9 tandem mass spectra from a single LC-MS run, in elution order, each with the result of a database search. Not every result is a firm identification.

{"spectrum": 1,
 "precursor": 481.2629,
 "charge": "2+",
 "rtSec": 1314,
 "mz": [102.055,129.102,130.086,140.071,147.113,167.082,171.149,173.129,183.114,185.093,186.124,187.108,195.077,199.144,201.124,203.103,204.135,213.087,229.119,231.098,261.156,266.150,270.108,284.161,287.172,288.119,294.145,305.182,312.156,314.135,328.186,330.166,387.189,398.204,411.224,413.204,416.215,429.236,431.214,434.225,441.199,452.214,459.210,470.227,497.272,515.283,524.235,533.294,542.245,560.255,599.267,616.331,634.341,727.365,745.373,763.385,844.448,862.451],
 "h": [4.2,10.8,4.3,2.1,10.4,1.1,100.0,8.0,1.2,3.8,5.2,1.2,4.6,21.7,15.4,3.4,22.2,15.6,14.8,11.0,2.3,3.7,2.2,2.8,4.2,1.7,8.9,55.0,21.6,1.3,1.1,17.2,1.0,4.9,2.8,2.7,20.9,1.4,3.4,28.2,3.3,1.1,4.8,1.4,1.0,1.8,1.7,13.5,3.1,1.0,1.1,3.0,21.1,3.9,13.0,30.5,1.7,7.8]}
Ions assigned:
147.113	y1 +K
204.135	y2 +G
305.182	y3 +T
434.225	y4 +E
533.294	y5 +V
634.341	y6 +T
763.385	y7 +E
862.451	y8 +V
199.144	b2 +VV
328.186	b3 +E
429.236	b4 +T
129.102	y1-H2O
130.086	y1-NH3
186.124	y2-H2O
187.108	y2-NH3
287.172	y3-H2O
416.215	y4-H2O
515.283	y5-H2O
616.331	y6-H2O
745.373	y7-H2O
844.448	y8-H2O
411.224	b4-H2O
171.149	a2
173.129	int. TV-CO
183.114	int. TV-H2O
201.124	int. TV
203.103	int. ET-CO
213.087	int. ET-H2O
229.119	int. VE
231.098	int. ET
270.108	int. ETG-H2O
288.119	int. ETG
312.156	int. VET-H2O
330.166	int. VET
387.189	int. VETG
431.214	int. TVET
459.210	int. ETVE
102.055	Imm-E
Candidates, best first:
  VVETVETGK: 99%
Error: -1.6 ppm

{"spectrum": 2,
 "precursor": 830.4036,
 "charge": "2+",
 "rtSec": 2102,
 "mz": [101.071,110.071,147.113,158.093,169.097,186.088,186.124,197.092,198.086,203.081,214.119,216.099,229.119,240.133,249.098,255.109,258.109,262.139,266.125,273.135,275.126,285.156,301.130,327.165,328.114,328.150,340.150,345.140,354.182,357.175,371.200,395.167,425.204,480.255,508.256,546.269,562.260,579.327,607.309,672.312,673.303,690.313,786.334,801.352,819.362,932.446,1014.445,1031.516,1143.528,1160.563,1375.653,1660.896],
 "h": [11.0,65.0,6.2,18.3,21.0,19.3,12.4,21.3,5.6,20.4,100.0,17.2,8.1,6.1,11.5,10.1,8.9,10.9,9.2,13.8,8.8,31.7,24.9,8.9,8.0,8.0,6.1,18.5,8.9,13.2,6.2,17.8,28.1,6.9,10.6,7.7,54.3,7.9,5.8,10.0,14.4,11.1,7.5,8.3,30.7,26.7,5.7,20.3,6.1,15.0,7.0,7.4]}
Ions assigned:
147.113	y1 +K
262.139	y2 +D
425.204	y3 +Y
562.260	y4 +H
690.313	y5 +Q
819.362	y6 +E
932.446	y7 +I
1031.516	y8 +V
1160.563	y9 +E
1375.653	y11 +SQ
214.119	b2 +VN
285.156	b3 +A
672.312	y5-H2O
673.303	y5-NH3
801.352	y6-H2O
1143.528	y9-NH3
197.092	b2-NH3
354.182	b4-H2O
186.124	a2
158.093	int. NA-CO
186.088	int. NA
198.086	int. SQ-H2O
216.099	int. SQ
229.119	int. EV
258.109	int. QE
266.125	int. QH
273.135	int. HY-CO
301.130	int. HY
345.140	int. SQE
357.175	int. QEV
395.167	int. EQH
101.071	Imm-Q
110.071	Imm-H
Candidates, best first:
  VNASQEVIEQHYDK: 99%
Error: +1.6 ppm
Protein match: Tyrosine-type recombinase/integrase (FQA18_11365, A0A558G9V3)
Species: Haloferax volcanii

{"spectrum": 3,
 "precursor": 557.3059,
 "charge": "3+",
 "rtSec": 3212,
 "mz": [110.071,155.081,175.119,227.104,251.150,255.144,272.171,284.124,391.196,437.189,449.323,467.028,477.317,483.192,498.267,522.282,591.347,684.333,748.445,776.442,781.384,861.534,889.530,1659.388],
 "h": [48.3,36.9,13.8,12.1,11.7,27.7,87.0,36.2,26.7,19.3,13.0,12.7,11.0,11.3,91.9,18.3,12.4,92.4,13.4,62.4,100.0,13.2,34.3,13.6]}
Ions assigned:
175.119	y1 +R
272.171	y2 +P
498.267	y4 +PE
684.333	y6 +GE
781.384	y7 +P
391.196	y7²⁺
477.317	b4
776.442	b9
889.530	b10 +I
255.144	y2-NH3
449.323	a4
748.445	a9
861.534	a10
155.081	int. PG
227.104	int. EP
251.150	int. LH
284.124	int. PGE
110.071	Imm-H
Candidates, best first:
  IILHGGAGGIPGEPEPR: 90%
Error: +0.7 ppm

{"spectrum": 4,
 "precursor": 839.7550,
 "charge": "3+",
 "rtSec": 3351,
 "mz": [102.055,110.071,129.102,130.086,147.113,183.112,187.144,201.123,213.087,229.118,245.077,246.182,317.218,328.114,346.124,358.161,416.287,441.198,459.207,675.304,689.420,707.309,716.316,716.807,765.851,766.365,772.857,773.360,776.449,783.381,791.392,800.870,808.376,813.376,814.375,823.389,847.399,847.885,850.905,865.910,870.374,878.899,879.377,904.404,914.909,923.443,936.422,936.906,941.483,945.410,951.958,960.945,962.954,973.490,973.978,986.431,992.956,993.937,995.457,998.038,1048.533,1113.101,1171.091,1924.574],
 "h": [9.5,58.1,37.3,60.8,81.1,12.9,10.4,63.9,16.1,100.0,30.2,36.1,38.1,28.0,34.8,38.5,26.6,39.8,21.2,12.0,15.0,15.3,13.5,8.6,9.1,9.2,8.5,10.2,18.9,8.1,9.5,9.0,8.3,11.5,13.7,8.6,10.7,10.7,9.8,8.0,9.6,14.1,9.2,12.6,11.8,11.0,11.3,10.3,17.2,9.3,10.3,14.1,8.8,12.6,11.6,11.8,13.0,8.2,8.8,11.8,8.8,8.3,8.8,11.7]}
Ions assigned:
147.113	y1 +K
246.182	y2 +V
317.218	y3 +A
416.287	y4 +V
689.420	y7 +SSV
776.449	y8 +S
973.490	y17²⁺
229.118	b2 +ID
358.161	b3 +E
459.207	b4 +T
129.102	y1-H2O
130.086	y1-NH3
941.483	y17-CH4SO²⁺
441.198	b4-H2O
992.956	b17-H2O²⁺
201.123	a2
245.077	int. DE
328.114	int. DET-H2O
346.124	int. DET
102.055	Imm-E
110.071	Imm-H
Candidates, best first:
  IDETIEEIREM[Oxidation]QTHSSSVVAVK: 90%
Error: +0.1 ppm

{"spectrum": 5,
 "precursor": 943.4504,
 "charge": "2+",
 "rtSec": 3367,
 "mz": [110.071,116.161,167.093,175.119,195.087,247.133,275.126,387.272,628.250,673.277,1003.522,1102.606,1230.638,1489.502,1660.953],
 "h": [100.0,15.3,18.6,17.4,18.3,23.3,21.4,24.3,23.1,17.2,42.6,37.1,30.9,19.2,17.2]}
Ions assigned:
175.119	y1 +R
387.272	y3 +VL
1003.522	y8
1102.606	y9 +V
1230.638	y10 +Q
167.093	int. GH-CO
195.087	int. GH
110.071	Imm-H
Candidates, best first:
  MNESGHQVLMEQDVLR: 90%
Error: +2.1 ppm
Protein match: YqcI/YcgG family protein (JK351_15555, A0A8T5CEM8)
Species: Haloferax volcanii

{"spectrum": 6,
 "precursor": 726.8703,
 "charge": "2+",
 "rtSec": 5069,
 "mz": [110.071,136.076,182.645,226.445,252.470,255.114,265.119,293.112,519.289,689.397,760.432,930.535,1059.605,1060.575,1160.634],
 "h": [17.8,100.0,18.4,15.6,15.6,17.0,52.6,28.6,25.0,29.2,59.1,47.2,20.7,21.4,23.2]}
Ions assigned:
519.289	y5
689.397	y7 +GI
760.432	y8 +A
930.535	y10 +GL
1160.634	y12 +TE
293.112	b2 +YE
265.119	a2
136.076	Imm-Y
Candidates, best first:
  YETEGLAGIISSGR: 90%
Error: +0.3 ppm
Protein match: Thermosome subunit 3 (cct3, Q9HHA2)
Species: Haloferax volcanii

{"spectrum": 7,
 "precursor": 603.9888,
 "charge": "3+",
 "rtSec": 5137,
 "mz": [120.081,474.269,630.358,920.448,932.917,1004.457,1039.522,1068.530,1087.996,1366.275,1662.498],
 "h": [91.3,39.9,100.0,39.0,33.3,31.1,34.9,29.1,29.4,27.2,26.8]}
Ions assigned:
474.269	y4
630.358	y6 +GV
920.448	b8
120.081	Imm-F
Candidates, best first:
  EFTRVESAFIGVTTPR: 60%

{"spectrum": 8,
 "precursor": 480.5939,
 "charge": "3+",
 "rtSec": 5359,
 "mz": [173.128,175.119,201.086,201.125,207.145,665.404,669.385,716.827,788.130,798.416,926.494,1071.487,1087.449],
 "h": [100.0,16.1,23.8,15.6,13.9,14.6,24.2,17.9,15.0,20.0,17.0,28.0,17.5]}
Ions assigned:
175.119	y1 +R
669.385	y5
798.416	y6 +E
926.494	y7 +Q
201.125	b2 +TV
173.128	a2
201.086	int. AE
Candidates, best first:
  TVAELQEMIHLR: 90%
Error: -0.3 ppm
Protein match: Methylmalonyl Co-A mutase-associated GTPase MeaB (meaB, A0A558G8S4)
Species: Haloferax volcanii

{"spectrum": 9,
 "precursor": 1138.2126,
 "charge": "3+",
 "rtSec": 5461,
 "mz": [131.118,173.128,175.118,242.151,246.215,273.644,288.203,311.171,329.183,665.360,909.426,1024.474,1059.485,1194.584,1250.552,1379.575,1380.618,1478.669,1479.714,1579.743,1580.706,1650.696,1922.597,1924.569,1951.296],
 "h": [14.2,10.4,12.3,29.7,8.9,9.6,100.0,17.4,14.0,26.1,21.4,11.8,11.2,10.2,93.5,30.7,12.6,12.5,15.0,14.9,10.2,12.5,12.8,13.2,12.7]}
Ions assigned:
175.118	y1 +R
288.203	y2 +I
665.360	y5 +VYD
909.426	y7 +ED
1024.474	y8 +D
1250.552	y10 +PE
1379.575	y11 +E
1478.669	y12 +V
1579.743	y13 +T
242.151	b2 +LQ
329.183	b3 +S
1194.584	b12
311.171	b3-H2O
Candidates, best first:
  LQSIGGVPHASM[Oxidation]PALSEAATVEPEDEDVYDIR: 90%
Error: +0.6 ppm

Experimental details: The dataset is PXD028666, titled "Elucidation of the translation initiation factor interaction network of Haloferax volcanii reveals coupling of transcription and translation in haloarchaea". Sample source (organism): Haloferax volcanii. Nickel-chelating Sepharose affinity eluates dialyzed, trypsin digested, C18 desalted; nanoLC on 50 cm C18 column, Orbitrap Velos Pro, data-dependent CID or HCD MS/MS; Proteome Discoverer SEQUEST search. Experimental condition: material: cytoplasmic extract, nickel affinity eluate; extract: His6-tag co-affinity isolation, tryptic digest. The proteins underwent trypsin digestion. Fragmentation: HCD; instrument: LTQ Orbitrap Velos.